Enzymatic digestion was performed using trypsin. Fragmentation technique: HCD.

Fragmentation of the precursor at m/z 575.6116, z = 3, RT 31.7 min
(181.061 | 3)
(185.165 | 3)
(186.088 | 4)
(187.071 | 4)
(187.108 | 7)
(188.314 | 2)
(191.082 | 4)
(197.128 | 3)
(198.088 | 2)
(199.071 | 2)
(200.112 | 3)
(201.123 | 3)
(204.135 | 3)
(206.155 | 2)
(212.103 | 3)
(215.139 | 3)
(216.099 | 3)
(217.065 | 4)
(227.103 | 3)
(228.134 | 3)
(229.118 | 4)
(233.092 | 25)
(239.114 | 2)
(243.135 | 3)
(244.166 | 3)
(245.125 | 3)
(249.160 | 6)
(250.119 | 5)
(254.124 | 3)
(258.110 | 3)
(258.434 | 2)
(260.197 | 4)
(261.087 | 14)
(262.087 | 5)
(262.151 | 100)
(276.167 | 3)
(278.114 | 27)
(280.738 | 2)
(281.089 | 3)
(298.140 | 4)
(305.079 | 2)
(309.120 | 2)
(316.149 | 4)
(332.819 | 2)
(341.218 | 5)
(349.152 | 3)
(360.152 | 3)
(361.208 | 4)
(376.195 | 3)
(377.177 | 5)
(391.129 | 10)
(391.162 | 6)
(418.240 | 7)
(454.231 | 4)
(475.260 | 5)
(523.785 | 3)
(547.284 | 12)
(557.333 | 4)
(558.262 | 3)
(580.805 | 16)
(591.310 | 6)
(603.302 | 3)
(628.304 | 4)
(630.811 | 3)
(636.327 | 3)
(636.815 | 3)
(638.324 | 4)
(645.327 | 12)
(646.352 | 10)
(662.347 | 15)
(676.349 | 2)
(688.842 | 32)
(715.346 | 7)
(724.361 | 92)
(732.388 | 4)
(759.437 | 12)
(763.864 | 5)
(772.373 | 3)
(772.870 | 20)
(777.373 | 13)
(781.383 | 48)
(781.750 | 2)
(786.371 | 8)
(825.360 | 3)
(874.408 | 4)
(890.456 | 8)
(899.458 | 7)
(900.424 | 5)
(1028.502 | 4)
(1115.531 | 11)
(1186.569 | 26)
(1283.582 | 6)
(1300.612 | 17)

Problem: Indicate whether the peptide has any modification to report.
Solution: The answer is no.

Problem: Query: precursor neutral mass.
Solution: Subtract 1.00728 from the m/z and multiply the result by 3: 1723.813 Da.

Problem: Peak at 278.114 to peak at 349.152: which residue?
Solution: Taking the difference yields 71.038, in agreement with alanine (A), residue mass 71.037.

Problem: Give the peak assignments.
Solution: 262.15 [y2], 724.36 [y13^2], 781.38 [y14^2], 688.84 [y12^2], 278.11 [b2], 772.87 [y14-NH3^2], 580.81 [y10^2], 662.35 [y6], 261.09 [b2-NH3], 777.37 [y7], 645.33 [y11^2], 890.46 [y8], 591.31 [y5], 250.12 [a2], 377.18 [y3], 298.14 [internal LDS-H2O], 316.15 [internal LDS], 187.07 [internal DA], 229.12 [internal ID], 186.09 [internal NA], 636.82 [y11-NH3^2], 636.33 [y11-H2O^2], 245.13 [y2-NH3], 772.37 [y14-H2O^2], 349.15 [b3], 360.15 [y3-NH3], 215.14 [internal TL], 201.12 [internal ID-CO], 197.13 [internal TL-H2O], 523.79 [y9^2]

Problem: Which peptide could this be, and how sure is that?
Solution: {"YNASENRIDATLDSR": 0.99}

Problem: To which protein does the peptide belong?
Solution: N-acetylmuramoyl-L-alanine amidase (amiB, Q8KGB4), residues 119 to 133.